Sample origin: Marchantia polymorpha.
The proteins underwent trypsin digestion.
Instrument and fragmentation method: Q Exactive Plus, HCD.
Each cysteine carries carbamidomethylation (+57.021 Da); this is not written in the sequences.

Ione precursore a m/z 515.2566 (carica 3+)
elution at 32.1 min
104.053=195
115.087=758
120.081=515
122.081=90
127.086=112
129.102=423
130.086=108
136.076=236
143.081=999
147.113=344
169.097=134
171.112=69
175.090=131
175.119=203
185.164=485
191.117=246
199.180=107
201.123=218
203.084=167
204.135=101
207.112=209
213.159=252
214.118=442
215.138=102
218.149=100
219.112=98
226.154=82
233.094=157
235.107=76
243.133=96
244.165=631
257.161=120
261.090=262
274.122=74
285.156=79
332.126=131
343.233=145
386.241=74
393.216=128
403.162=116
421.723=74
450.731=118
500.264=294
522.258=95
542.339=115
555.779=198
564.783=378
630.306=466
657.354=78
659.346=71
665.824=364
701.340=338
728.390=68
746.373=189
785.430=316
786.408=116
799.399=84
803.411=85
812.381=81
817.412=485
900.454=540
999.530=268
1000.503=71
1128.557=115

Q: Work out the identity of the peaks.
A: b2 143.081; a2 115.087; y9 900.454; y12^2 630.306; b3 214.118; y1-18 129.102; y11^2 564.783; y13^2 665.824; y1 147.113; y14^2 701.340; y8 785.430; y10^2 500.264; y10 999.530; int(ME) 261.090; y2-17 201.123; y11-18^2 555.779; imm(M) 104.053; int(AM) 203.084; int(ME-28) 233.094; int(PA) 169.097; int(AM-28) 175.090; int(AME) 332.126; y8^2 393.216; a4 257.161; y9^2 450.731; int(AAME) 403.162; y5 542.339; y11 1128.557; y1-17 130.086; y2 218.149; b4 285.156; int(AAM) 274.122; y4 386.241

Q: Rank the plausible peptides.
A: AAAAMEVDGADRPAAK (0.99)

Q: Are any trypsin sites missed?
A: Zero.

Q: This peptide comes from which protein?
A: Signal recognition particle subunit SRP68 (Mp_1g14730, A0AAF6AQ81), residues 2 to 17 (other genes whose proteins hold it: 1).